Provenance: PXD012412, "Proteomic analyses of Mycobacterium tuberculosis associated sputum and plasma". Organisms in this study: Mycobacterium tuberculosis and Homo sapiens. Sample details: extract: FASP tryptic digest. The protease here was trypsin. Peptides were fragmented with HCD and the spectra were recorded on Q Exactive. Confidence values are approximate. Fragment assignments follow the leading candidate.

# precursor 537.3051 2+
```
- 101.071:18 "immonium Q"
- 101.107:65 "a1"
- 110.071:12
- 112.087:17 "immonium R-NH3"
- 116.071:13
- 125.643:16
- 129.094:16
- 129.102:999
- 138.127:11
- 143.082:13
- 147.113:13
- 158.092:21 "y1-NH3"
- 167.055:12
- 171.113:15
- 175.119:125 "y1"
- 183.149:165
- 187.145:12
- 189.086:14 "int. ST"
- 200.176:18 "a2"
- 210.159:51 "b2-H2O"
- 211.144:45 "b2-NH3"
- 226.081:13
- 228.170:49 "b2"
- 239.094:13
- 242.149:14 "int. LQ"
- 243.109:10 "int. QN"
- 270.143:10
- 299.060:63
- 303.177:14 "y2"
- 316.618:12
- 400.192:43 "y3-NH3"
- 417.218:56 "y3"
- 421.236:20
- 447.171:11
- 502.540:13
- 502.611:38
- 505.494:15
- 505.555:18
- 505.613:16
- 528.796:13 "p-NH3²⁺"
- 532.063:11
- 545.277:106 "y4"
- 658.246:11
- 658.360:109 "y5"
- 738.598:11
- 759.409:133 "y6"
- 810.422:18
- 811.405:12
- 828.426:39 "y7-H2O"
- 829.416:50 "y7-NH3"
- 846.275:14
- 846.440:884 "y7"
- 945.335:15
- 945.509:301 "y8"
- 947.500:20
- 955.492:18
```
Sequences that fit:
  KVSTLQNQR, very high
Modifications: none; Elemental formula: C44H80N16O15; Error: -3.0 ppm; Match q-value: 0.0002; Species: Homo sapiens; Neutral mass: 1072.596 Da